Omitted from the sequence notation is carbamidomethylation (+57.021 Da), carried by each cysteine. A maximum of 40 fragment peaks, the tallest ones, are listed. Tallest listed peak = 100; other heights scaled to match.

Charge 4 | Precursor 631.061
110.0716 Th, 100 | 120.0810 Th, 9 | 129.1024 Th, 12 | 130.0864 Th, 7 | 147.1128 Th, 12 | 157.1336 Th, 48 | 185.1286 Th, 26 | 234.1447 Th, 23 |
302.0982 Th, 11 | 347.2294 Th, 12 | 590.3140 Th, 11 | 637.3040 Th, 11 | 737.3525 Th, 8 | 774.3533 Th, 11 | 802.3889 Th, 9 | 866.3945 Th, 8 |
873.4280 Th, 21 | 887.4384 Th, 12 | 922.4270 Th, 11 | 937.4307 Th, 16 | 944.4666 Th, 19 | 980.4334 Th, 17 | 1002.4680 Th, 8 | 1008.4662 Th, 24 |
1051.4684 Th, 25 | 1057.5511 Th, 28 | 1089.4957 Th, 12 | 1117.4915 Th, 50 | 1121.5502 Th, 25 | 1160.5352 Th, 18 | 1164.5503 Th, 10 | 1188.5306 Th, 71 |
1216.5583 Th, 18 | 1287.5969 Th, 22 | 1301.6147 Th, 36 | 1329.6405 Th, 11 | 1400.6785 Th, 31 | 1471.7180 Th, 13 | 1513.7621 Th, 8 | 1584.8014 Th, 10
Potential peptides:
  LADDLHQELEHVLAAEM[+15.9949]NELSK (prob. 99%)
Modified residues: oxidation on M17 | Chemical formula: C107H173N29O39S | Monoisotopic mass: 2520.2166 Da | Explained intensity: 65% | Backbone bonds with an ion: 13 of 21 | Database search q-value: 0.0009 | Order not shown by the fragments: L1-A2, D3-E8, L9-E10, N18-E19
Peak identities: 110.0716 = imm(H), 157.1336 = a(2), 1301.6147 = b(11), 1400.6785 = b(12), 1057.5511 = y(10)-CH4SO, 185.1286 = b(2), 1121.5502 = y(10), 1008.4662 = y(9), 234.1447 = y(2), 873.4280 = y(8)-CH4SO, 944.4666 = y(9)-CH4SO, 1160.5352 = y(20)-NH3++, 937.4307 = y(8), 147.1128 = y(1), 129.1024 = y(1)-H2O, 347.2294 = y(3), 302.0982 = ADD internal, 590.3140 = y(5), 922.4270 = b(8), 1164.5503 = b(10), 1584.8014 = b(14), 802.3889 = y(7)-CH4SO, 866.3945 = y(7), 1513.7621 = b(13), 737.3525 = y(6), 130.0864 = y(1)-NH3

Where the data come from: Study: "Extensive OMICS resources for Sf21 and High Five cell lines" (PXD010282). The study covers Spodoptera frugiperda and Trichoplusia ni. The sample: strain: Sf21; material: cells; extract: tryptic peptides, high pH reversed-phase prefractionated; method: MaxQuant Andromeda peak list, HCD FTMS. Digested with trypsin. The software merged each recognised isotope cluster into one peak at charge 1.